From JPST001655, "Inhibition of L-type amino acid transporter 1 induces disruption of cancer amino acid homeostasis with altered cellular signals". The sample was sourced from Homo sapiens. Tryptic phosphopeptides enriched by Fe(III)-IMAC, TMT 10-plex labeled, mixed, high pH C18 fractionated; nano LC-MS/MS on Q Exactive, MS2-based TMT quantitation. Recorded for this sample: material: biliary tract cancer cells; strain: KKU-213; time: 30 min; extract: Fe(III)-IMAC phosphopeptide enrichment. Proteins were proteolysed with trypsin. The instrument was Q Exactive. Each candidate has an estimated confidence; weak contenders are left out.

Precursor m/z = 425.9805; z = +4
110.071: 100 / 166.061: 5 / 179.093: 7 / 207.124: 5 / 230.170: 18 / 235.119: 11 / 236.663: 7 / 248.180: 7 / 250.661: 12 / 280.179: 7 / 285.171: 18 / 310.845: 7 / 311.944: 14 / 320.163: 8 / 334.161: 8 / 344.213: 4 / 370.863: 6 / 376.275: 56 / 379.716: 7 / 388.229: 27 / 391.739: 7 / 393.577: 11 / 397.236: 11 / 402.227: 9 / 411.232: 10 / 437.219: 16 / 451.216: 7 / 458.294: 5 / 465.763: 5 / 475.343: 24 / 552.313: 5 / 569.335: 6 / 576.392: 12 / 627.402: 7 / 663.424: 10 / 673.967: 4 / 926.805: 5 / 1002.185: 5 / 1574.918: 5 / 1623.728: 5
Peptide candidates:
1. (tmt)-NRS(ph)PHHSTVK(tmt)	99%
Modified residues: a TMT 6/10/11-plex tag on the N-terminus, phosphorylation on S3 and a TMT 6/10/11-plex tag on K10
Molecular formula: C64[13C]8H120N21[15N]2O22P
Explained intensity: 62%
Cleavages seen: 8 of 9
Organism: Homo sapiens
Measured neutral mass: 1699.893 Da
Fragment annotation:
110.071: 100 "imm H" / 166.061: 5 "n/a" / 179.093: 7 "n/a" / 207.124: 5 "int. PH-CO" / 230.170: 18 "cleaved tag" / 235.119: 11 "int. PH" / 236.663: 7 "n/a" / 248.180: 7 "n/a" / 250.661: 12 "b_2++" / 280.179: 7 "n/a" / 285.171: 18 "b_3-H3PO4++" / 310.845: 7 "n/a" / 311.944: 14 "n/a" / 320.163: 8 "n/a" / 334.161: 8 "b_3++" / 344.213: 4 "b_1" / 370.863: 6 "n/a" / 376.275: 56 "y_1" / 379.716: 7 "n/a" / 388.229: 27 "n/a" / 391.739: 7 "y_5-H2O++" / 393.577: 11 "n/a" / 397.236: 11 "n/a" / 402.227: 9 "b_5-H3PO4++" / 411.232: 10 "n/a" / 437.219: 16 "n/a" / 451.216: 7 "b_5++" / 458.294: 5 "n/a" / 465.763: 5 "n/a" / 475.343: 24 "y_2" / 552.313: 5 "y_8-H3PO4++" / 569.335: 6 "b_3-H3PO4" / 576.392: 12 "y_3" / 627.402: 7 "n/a" / 663.424: 10 "y_4" / 673.967: 4 "n/a" / 926.805: 5 "n/a" / 1002.185: 5 "n/a" / 1574.918: 5 "n/a" / 1623.728: 5 "n/a"